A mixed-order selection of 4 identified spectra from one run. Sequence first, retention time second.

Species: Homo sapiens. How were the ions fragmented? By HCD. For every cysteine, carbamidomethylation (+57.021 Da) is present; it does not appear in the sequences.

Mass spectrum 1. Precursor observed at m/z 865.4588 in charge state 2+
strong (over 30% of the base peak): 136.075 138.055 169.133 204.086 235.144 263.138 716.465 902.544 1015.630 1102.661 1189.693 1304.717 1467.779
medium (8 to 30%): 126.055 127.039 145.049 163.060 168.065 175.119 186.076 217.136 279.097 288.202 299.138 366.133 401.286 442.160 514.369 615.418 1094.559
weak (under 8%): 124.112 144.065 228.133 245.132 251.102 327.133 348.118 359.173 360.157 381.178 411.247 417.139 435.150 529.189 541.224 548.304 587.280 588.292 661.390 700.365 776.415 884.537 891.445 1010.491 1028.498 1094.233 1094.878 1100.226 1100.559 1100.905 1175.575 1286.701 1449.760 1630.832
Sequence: VYYDSSLWTTLLIR (confidence 99%)
Fragment ions:
175.119 y1
288.202 y2
401.286 y3
514.369 y4
615.418 y5
716.465 y6
902.544 y7
1015.630 y8
1102.661 y9
1189.693 y10
1304.717 y11
1467.779 y12
1630.832 y13
263.138 b2
541.224 b4
884.537 y7-H2O
1286.701 y11-H2O
1449.760 y12-H2O
235.144 a2
251.102 internal-YD-CO
279.097 internal-YD
299.138 internal-YY-CO
327.133 internal-YY
442.160 internal-YYD
529.189 internal-YYDS
136.075 Y immonium
Retention time: 57.6 min

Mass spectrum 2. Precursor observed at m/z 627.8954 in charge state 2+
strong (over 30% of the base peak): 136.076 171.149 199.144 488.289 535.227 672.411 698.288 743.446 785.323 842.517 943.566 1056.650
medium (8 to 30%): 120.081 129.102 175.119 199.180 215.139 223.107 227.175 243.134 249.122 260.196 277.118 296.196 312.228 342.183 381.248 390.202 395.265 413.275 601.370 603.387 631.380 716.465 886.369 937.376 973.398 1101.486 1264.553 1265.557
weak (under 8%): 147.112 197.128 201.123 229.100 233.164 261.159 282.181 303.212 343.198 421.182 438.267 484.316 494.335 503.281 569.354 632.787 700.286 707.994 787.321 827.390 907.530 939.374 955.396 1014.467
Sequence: VVLTVAALPMLK (confidence 99%)
Fragment ions:
147.112 y1
260.196 y2
488.289 y4
601.370 y5
672.411 y6
743.446 y7
842.517 y8
943.566 y9
1056.650 y10
199.144 b2
312.228 b3
413.275 b4
129.102 y1-H2O
569.354 y11-H2O²⁺
395.265 b4-H2O
494.335 b5-H2O
171.149 a2
197.128 internal-LT-H2O
201.123 internal-TV
215.139 internal-LT
229.100 internal-PM
282.181 internal-ALP
342.183 internal-LPM
343.198 internal-TVAA
Retention time: 51.2 min

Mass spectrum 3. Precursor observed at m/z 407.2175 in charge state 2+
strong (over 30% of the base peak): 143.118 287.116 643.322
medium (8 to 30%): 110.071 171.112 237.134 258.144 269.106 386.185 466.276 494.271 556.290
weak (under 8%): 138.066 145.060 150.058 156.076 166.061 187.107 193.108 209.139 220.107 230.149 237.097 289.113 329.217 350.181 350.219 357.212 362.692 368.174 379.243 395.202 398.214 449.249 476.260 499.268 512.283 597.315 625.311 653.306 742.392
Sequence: AVSGIVHM (confidence 99%)
Fragment ions:
150.058 y1
287.116 y2
386.185 y3
499.268 y4
556.290 y5
643.322 y6
742.392 y7
171.112 b2
258.144 b3
269.106 y2-H2O
368.174 y3-H2O
625.311 y6-H2O
362.692 y7-H2O²⁺
143.118 a2
230.149 a3
398.214 parent-H2O²⁺
145.060 internal-SG
187.107 internal-VS
209.139 internal-VH-CO
237.134 internal-VH
350.219 internal-IVH
357.212 internal-VSGI
110.071 H immonium
Retention time: 34.7 min

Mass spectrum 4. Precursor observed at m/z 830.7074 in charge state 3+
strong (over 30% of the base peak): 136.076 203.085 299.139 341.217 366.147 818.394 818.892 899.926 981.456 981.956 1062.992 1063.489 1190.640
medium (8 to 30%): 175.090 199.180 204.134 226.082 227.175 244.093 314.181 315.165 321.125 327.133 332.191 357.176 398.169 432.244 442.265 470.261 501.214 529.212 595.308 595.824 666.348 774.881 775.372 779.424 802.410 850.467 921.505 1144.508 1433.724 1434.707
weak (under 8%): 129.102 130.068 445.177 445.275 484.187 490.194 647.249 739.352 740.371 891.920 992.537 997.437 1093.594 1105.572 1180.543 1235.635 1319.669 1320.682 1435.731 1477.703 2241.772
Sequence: MAYYYYSANEEFRPEMLQGK (confidence 99%)
Fragment ions:
204.134 y2
332.191 y3
445.275 y4
802.410 y7
1105.572 y9
1477.703 y12
739.352 y12²⁺
774.881 y13²⁺
818.394 y14²⁺
899.926 y15²⁺
981.456 y16²⁺
1062.992 y17²⁺
1144.508 y18²⁺
203.085 b2
366.147 b3
529.212 b4
129.102 y1-H2O
314.181 y3-H2O
315.165 y3-NH3
175.090 a2
501.214 a4
398.169 internal-AYY
490.194 internal-YYY
136.076 Y immonium
818.892 y14²⁺ isotope
981.956 y16²⁺ isotope
1063.489 y17²⁺ isotope
Retention time: 43.7 min